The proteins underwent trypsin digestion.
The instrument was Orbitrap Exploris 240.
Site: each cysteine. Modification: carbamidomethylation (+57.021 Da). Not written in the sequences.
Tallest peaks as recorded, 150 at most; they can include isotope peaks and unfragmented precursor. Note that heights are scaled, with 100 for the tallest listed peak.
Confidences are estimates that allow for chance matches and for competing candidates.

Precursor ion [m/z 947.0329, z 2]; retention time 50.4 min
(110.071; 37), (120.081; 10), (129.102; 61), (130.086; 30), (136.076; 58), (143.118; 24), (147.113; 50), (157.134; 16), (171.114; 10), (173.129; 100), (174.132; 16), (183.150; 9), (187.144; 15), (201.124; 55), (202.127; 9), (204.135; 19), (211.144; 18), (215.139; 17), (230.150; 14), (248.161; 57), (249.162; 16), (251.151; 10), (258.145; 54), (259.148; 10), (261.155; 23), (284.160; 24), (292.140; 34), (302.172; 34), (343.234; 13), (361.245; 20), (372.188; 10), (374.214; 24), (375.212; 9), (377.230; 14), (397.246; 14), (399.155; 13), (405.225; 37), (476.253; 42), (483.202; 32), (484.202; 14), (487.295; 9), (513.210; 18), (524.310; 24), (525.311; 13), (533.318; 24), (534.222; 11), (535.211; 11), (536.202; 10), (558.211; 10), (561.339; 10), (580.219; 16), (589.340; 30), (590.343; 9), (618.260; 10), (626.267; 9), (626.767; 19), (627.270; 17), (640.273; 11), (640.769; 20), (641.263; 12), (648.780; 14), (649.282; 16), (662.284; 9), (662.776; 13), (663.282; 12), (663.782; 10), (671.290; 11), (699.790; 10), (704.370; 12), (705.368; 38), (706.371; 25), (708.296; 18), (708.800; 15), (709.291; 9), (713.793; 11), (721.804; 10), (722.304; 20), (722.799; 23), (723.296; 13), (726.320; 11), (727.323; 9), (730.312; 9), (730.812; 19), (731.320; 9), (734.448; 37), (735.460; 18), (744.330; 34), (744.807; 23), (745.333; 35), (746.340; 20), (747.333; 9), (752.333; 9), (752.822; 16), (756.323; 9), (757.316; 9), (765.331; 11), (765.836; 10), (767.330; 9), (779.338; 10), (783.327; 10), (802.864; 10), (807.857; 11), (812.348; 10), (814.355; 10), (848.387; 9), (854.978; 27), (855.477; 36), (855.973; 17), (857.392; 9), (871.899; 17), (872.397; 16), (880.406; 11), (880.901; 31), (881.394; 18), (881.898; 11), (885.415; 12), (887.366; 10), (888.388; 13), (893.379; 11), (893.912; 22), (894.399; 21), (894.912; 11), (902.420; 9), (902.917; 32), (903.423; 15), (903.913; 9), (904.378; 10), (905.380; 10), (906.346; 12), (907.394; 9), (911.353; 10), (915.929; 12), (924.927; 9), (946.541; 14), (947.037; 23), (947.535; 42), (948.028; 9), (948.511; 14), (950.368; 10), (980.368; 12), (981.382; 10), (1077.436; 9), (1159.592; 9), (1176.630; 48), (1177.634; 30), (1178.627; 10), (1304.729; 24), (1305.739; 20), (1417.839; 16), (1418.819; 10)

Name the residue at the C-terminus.
The residue is lysine (K).

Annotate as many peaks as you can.
y1 +K (147.11), y2 +N (261.16), y10 (1176.63), y15++ (854.98), b5 (476.25), b6 +L (589.34), b12 (1304.73), b13 +L (1417.84), y1-H2O (129.10), y1-NH3 (130.09), y3-NH3 (372.19), y10-NH3 (1159.59), a2 (157.13), parent++ (947.04), imm. H (110.07), imm. F (120.08), b6 isotope (590.34), y15++ isotope (855.48), y15++ 2nd isotope (855.97), parent++ isotope (947.54), y10 isotope (1177.63), y10 2nd isotope (1178.63), b12 isotope (1305.74)

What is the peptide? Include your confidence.
ALPGHLKPFETLLSQNK - firm, 99%

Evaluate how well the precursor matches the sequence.
The calculated m/z equals 947.0333; accordingly, the error equals -0.4 ppm.

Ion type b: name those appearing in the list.
b5, b6, b12 and b13.

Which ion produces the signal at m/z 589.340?
At m/z 589.340: b6, corresponding to the first 6 residues (ALPGHL), charge 1+.

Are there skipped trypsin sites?
It has none.